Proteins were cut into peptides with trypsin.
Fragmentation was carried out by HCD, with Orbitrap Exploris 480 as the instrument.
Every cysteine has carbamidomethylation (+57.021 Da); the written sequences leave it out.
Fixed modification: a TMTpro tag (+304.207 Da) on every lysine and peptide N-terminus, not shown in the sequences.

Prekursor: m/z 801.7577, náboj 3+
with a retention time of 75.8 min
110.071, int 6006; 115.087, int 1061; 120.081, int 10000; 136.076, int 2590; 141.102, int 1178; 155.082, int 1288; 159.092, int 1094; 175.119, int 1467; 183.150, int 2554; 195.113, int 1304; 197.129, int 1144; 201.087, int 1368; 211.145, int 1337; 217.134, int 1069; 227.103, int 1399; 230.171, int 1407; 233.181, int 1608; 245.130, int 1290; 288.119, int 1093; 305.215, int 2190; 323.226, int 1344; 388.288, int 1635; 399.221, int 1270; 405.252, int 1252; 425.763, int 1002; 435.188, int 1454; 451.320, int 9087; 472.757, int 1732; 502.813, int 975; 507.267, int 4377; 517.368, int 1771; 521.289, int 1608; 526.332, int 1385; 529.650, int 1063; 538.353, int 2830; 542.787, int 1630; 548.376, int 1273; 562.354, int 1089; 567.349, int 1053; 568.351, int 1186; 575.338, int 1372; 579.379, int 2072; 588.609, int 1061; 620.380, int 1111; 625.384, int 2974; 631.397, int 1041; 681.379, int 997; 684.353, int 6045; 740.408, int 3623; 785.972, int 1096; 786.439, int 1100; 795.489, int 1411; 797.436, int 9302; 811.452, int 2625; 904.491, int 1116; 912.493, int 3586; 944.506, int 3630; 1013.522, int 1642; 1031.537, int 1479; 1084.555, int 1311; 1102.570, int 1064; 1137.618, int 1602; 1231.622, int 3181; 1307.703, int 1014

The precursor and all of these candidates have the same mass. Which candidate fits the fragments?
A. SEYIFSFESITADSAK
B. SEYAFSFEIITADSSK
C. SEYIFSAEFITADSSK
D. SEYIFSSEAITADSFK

C, namely SEYIFSAEFITADSSK. b and y ions matched in the spectrum: 6 for A, 8 for B, 13 for C and 6 for D.

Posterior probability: 99%
Fragment assignments: F immonium (120.081); b4 (797.436); y1 (451.320); b3 (684.353); b5 (944.506); y4 (740.408); y6 (912.493); b8 (1231.622); y3 (625.384); y2 (538.353); y5 (811.452); Y immonium (136.076); cleaved tag (305.215); b6-H2O (1013.522); b2 (521.289); b6 (1031.537); FSAE internal (435.188); AE internal (201.087); b7-H2O (1084.555); SAE internal (288.119); b7 (1102.570)